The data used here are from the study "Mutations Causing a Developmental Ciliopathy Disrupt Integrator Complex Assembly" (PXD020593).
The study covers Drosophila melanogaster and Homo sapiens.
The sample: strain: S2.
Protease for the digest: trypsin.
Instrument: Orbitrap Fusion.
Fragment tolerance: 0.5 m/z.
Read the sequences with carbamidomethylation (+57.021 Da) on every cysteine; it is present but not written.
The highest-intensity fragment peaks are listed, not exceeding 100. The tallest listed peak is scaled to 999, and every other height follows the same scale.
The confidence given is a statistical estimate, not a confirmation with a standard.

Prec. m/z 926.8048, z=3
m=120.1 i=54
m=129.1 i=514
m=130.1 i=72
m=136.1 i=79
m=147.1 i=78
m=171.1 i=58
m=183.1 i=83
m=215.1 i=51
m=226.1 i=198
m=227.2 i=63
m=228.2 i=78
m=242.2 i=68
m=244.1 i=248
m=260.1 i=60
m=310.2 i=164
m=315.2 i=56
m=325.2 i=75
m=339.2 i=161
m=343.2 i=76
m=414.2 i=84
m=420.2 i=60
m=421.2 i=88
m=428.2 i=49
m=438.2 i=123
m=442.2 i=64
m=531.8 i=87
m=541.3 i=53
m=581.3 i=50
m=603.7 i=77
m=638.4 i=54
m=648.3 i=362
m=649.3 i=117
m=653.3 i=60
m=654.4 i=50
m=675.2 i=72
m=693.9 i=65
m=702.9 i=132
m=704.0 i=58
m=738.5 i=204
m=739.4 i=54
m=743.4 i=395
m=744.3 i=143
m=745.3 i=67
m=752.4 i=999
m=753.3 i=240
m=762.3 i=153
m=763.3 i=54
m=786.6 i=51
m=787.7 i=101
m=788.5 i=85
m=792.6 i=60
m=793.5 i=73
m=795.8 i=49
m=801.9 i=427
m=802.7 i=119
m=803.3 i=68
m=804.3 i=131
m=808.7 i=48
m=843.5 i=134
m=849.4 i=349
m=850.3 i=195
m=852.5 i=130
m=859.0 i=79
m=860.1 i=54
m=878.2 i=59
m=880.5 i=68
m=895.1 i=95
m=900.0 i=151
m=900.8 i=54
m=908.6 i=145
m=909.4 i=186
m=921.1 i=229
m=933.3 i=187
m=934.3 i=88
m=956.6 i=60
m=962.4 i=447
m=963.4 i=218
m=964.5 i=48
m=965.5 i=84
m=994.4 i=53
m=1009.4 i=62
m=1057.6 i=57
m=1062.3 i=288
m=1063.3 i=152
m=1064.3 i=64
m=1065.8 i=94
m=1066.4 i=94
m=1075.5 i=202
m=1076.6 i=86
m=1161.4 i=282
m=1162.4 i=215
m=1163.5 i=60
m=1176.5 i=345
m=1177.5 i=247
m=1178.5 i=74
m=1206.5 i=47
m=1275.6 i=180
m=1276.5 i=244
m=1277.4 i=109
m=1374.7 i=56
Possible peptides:
1. RAGECTEEEVDKVVTIISNPLQYK | 0.99
Modified residues: only the fixed ones; Molecular formula: C119H196N32O42S; Precursor mass error: +0.7 ppm; Backbone bonds with an ion: 19 of 23; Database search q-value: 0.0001
Peaks accounted for: 129.1 is a1 or y1-H2O | 136.1 is imm Y | 147.1 is y1 | 228.2 is b2 | 310.2 is y2 | 414.2 is b4 | 420.2 is y3-H2O | 438.2 is y3 | 531.8 is b9^2+ | 581.3 is b10^2+ | 648.3 is y5 | 649.3 is y5 13C | 675.2 is b6 | 702.9 is b12^2+ | 743.4 is b20^3+ or b13-H2O^2+ | 752.4 is b13^2+ or y13^2+ | 762.3 is y6 | 763.3 is y6 13C | 801.9 is b14^2+ | 804.3 is b7 | 843.5 is b15-H2O^2+ | 849.4 is y7 | 850.3 is y7 13C | 852.5 is b15^2+ | 859.0 is y15^2+ | 900.0 is b16-H2O^2+ | 909.4 is b16^2+ | 921.1 is p-H2O^3+ | 933.3 is b8 | 934.3 is b8 13C | 962.4 is y8 | 963.4 is y8 13C | 965.5 is b17^2+ | 1062.3 is b9 | 1063.3 is b9 13C | 1065.8 is b19^2+ | 1075.5 is y9 | 1076.6 is y9 13C | 1161.4 is b10 | 1162.4 is b10 13C | 1176.5 is y10 | 1177.5 is y10 13C | 1275.6 is y11 | 1276.5 is b11 | 1277.4 is b11 13C | 1374.7 is y12